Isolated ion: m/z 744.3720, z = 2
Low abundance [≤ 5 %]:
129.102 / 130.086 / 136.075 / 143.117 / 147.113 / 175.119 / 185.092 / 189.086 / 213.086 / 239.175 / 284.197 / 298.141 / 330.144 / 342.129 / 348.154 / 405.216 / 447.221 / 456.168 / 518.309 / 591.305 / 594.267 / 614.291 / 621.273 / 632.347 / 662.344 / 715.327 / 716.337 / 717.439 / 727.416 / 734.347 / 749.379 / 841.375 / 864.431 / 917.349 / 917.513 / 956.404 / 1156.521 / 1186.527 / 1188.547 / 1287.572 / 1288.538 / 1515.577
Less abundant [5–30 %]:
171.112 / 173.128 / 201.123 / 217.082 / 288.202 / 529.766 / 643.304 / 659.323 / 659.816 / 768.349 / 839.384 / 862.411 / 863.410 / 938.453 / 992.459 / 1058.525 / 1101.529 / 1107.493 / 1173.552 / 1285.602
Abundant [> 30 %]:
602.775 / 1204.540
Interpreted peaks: 175.119 = y_1 +R, 288.202 = y_2 +L, 591.305 = y_5 +SSE, 662.344 = y_6 +A, 749.379 = y_7 +S, 863.410 = y_8 +N, 992.459 = y_9 +E, 1107.493 = y_10 +N[+0.9840], 1204.540 = y_11 +P, 602.775 = y_11++, 659.323 = y_12++ +L, 171.112 = b_2 +GL, 284.197 = b_3 +L, 1186.527 = y_11-H2O, 594.267 = y_11-NH3++, 143.117 = a_2, 185.092 = PN[+0.9840]-CO internal, 189.086 = SE-CO internal, 213.086 = PN[+0.9840] internal, 217.082 = SE internal, 342.129 = PN[+0.9840]E internal, 456.168 = PN[+0.9840]EN internal
ID: GLLPN[+0.9840]ENSASSELR
Probability correct: 99%
Elemental formula: C61H102N18O25; Monoisotopic mass: 1486.7264 Da; Share of listed intensity explained: 58%; Taxon: Homo sapiens; Neutral mass: 1486.729 Da; Order taken from the database: G1-L2, S10-E12

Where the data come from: organism=Homo sapiens. Digestion protease: trypsin. Spectra were acquired by HCD fragmentation.